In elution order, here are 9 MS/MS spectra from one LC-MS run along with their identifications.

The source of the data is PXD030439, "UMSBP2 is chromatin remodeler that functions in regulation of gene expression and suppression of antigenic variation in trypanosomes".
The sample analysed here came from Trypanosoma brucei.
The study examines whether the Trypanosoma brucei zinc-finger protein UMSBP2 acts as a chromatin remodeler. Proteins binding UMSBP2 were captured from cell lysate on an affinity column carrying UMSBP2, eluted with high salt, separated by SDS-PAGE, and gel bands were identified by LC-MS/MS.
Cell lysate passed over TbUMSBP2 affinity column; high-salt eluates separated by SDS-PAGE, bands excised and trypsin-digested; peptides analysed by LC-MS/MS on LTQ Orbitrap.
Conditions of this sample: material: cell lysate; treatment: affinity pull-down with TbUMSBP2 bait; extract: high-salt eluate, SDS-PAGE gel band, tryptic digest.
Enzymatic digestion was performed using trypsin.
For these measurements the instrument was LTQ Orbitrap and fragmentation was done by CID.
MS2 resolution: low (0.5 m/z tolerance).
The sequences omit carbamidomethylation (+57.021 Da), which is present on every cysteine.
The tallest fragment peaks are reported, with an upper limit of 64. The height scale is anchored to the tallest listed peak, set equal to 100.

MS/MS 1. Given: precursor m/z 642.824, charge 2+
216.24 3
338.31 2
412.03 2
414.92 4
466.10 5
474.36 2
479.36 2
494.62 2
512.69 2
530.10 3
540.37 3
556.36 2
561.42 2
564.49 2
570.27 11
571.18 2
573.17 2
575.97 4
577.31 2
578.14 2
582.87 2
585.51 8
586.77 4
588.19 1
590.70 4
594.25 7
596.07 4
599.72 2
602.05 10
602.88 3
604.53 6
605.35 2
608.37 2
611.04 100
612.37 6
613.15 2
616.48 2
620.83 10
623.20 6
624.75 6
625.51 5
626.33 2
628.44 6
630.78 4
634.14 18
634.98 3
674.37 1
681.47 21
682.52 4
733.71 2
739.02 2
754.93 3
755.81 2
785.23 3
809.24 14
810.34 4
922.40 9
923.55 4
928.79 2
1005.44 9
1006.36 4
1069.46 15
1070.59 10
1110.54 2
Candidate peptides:
- SKM(+15.99)LQSQQYR, high
Modified residues: oxidation on M3
Protein match: 69 kDa paraflagellar rod protein (PFRA, P22225)
Protein positions: 582-591
Taxon: Trypanosoma brucei
What each peak is: y5 = 681.47, y8 = 1069.46, y6 = 809.24, y8 isotope = 1070.59, y7 = 922.40, y4 = 594.25, y3 = 466.10, y7 isotope = 923.55, y5 isotope = 682.52, y6 isotope = 810.34, b2 = 216.24, b9 = 1110.54, y4-NH3 = 577.31

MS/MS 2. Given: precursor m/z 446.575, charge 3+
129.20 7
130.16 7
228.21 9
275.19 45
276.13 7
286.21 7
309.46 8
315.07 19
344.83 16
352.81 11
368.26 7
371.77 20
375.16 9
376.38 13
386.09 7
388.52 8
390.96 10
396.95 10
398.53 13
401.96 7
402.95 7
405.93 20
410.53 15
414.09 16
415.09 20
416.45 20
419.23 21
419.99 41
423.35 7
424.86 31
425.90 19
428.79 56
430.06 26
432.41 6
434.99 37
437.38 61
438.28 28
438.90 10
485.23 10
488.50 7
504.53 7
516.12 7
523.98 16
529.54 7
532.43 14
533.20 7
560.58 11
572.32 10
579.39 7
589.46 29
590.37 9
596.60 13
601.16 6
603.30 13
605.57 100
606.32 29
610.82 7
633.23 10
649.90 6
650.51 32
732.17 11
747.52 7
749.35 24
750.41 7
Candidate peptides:
- KYTDAAVQADKK, high
Modified residues: none
Protein match: Glucose-regulated protein 78, putative (Tb11.02.5450, Q384Q5)
Protein positions: 105-116
Taxon: Trypanosoma brucei
What each peak is: y11^2 = 605.57, y2 = 275.19, b6 = 650.51, y5 = 589.46, b7 = 749.35, y6^2 = 344.83, b10^2 = 532.43, b11^2 or y11-H2O^2 = 596.60, y5-NH3 = 572.32, b7^2 or b3-H2O = 375.16, y5 isotope = 590.37, b5 = 579.39, b7 isotope = 750.41

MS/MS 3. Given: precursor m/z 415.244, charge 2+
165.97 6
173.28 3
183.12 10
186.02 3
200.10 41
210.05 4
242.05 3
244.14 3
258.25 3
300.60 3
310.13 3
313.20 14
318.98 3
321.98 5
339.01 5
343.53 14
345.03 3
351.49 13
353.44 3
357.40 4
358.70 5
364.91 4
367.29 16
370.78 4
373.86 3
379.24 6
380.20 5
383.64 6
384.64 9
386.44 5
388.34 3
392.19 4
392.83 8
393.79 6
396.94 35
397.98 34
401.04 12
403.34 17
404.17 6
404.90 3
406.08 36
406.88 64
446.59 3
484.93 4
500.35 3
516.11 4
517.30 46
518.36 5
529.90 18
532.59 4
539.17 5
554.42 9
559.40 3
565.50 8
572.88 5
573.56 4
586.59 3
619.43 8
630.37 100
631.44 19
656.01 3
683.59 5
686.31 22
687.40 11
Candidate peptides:
- AQLAAVEK, high
Modified residues: none
What each peak is: y6 = 630.37, y5 = 517.30, b2 = 200.10, precursor-H2O^2 = 406.08, y6 isotope = 631.44, b4-NH3 = 367.29, b3 = 313.20, b2-NH3 = 183.12, b6 = 554.42, y5 isotope = 518.36

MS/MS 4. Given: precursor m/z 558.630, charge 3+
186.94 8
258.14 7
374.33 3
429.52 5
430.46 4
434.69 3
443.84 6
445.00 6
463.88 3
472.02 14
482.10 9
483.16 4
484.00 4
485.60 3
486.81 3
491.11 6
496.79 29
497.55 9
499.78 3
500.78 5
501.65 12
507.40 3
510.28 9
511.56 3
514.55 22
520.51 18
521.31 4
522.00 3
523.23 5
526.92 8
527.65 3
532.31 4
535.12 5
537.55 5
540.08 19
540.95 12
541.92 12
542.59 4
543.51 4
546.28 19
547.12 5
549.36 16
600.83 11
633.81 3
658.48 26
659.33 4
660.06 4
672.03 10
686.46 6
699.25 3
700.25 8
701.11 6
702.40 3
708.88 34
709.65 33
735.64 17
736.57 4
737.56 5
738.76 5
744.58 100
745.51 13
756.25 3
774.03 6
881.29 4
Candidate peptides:
- DAATDEEKKNALIQK, high
Modified residues: none
What each peak is: y13^2 = 744.58, y12^2 = 708.88, y13^3 = 496.79, y11^2 = 658.48, y14^3 = 520.51, y13-H2O^2 = 735.64, y8^2 = 472.02, y10^2 = 600.83, b14^3 = 510.28, b2 = 186.94, y6 = 686.46

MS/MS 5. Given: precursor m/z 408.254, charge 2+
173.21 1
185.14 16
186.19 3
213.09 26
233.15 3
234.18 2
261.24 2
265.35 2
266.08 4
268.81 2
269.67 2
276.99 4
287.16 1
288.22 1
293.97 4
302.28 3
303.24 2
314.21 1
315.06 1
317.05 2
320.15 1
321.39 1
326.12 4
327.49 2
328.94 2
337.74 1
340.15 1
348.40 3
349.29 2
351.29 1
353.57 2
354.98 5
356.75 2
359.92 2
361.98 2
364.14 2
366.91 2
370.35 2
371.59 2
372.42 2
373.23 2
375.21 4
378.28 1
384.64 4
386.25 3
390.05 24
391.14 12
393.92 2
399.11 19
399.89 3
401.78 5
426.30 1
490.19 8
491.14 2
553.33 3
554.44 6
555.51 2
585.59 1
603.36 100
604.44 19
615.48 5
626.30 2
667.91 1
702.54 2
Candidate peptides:
- LVLDISR, fairly high
Modified residues: none
Protein match: tyrosine--tRNA ligase (Tb07.28B13.380, Q57WH7)
Protein positions: 137-143
Taxon: Trypanosoma brucei
What each peak is: y5 = 603.36, b2 = 213.09, precursor-H2O^2 = 399.11, y5 isotope = 604.44, a2 = 185.14, y4 = 490.19, b5 = 554.44, b3 = 326.12, y3 = 375.21, y5^2 = 302.28, b5 isotope = 555.51, y4 isotope = 491.14

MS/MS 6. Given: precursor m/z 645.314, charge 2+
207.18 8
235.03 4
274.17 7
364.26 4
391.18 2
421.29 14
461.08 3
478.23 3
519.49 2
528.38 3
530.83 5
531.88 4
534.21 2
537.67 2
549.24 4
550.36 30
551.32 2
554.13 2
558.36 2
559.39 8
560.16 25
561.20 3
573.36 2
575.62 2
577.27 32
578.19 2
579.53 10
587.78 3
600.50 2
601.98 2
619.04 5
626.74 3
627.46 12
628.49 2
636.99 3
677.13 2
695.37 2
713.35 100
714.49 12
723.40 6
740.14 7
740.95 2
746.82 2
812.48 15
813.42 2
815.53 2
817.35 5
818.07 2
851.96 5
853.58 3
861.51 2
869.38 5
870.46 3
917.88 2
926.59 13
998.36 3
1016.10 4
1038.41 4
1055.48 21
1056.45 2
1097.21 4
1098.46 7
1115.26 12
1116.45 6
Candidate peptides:
- SFENVYEFVR, high
Modified residues: none
Protein match: Bloodstream-specific protein 2 (BS2, P12865)
Protein positions: 442-451
Taxon: Trypanosoma brucei
What each peak is: y5 = 713.35, b5 = 577.27, y4 = 550.36, b5-NH3 = 560.16, y8 = 1055.48, y6 = 812.48, y3 = 421.29, y7 = 926.59, y5 isotope = 714.49, a2 = 207.18, y2 = 274.17, b9-NH3 = 1098.46, b6-NH3 = 723.40, b7 = 869.38, y8-NH3 = 1038.41, a5 = 549.24, b2 = 235.03, b3 = 364.26, b8-H2O = 998.36, y8^2 = 528.38, b5-NH3 isotope = 561.20, b4 = 478.23, b4-NH3 = 461.08, b7 isotope = 870.46, b5 isotope = 578.19, y8 isotope = 1056.45, y5-H2O = 695.37, y4 isotope = 551.32, y6 isotope = 813.42

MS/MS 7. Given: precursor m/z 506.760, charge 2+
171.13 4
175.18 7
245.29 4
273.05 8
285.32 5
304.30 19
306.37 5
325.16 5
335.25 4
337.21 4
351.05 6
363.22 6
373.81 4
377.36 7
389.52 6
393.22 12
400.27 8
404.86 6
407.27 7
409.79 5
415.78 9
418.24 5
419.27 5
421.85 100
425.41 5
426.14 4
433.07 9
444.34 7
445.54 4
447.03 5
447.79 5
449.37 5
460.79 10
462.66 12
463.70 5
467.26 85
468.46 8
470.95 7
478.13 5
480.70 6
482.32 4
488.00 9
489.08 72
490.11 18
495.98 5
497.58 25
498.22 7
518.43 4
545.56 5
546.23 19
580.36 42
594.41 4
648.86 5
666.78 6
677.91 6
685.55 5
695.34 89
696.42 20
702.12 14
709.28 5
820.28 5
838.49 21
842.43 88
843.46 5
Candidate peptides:
- GLFDIYER, high
Modified residues: none
Protein match: Thimet oligopeptidase A, putative (Tb07.8P12.250, Q57U35)
Protein positions: 365-372
Taxon: Trypanosoma brucei
What each peak is: y6^2 = 421.85, y5 = 695.34, y6 = 842.43, y3 = 467.26, y4 = 580.36, precursor-H2O^2 = 497.58, b7 = 838.49, y5 isotope = 696.42, b5 = 546.23, y2 = 304.30, y1 = 175.18, b6 = 709.28, y6 isotope = 843.46, b2 = 171.13

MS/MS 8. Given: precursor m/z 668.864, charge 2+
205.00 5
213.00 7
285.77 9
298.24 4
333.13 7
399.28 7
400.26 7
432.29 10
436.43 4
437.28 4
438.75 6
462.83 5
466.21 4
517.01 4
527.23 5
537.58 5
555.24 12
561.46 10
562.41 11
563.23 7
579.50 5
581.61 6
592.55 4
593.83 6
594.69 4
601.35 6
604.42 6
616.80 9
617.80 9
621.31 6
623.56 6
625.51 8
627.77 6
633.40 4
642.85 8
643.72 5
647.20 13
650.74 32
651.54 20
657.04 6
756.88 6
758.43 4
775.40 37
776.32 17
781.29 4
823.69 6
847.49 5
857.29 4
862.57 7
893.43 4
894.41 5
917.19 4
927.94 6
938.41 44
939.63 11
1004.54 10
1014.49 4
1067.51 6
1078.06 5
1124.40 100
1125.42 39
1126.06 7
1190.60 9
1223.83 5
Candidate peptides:
- IVGEYLTEVWK, high
Modified residues: none
Protein match: tyrosine--tRNA ligase (Tb07.28B13.380, Q57WH7)
Protein positions: 99-109
Taxon: Trypanosoma brucei
What each peak is: y9 = 1124.40, y7 = 938.41, y9 isotope = 1125.42, y6 = 775.40, b5 = 562.41, y3 = 432.29, y4 = 561.46, b9 = 1004.54, b10 = 1190.60, y2 = 333.13, b2 = 213.00, b4 = 399.28, y8 = 1067.51

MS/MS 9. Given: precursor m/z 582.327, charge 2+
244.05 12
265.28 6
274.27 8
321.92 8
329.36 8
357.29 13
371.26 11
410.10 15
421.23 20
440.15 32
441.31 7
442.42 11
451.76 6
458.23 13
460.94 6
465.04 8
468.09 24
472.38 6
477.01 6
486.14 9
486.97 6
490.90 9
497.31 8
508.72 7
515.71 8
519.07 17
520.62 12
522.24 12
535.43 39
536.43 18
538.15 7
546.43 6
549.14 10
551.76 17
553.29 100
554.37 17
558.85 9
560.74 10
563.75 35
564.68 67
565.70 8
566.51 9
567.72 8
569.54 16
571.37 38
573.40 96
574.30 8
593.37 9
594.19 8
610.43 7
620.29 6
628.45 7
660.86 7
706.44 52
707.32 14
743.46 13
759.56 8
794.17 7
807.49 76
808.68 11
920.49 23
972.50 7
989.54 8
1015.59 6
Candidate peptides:
- SGVLTLGDFVR, high
Modified residues: none
Protein match: Calmodulin, putative (Tb06.26G9.270, Q587D7)
Protein positions: 273-283
Taxon: Trypanosoma brucei
What each peak is: b6-H2O = 553.29, precursor-H2O^2 = 573.40, y7 = 807.49, y6 = 706.44, b6 = 571.37, y8 = 920.49, y3 = 421.23, b6-H2O isotope = 554.37, y6 isotope = 707.32, b4 = 357.29, b8 = 743.46, b5 = 458.23, b3 = 244.05, y7 isotope = 808.68, y5 = 593.37, a4 = 329.36, b10 = 989.54, y2 = 274.27, b7 = 628.45, b7-H2O = 610.43, y8^2 = 460.94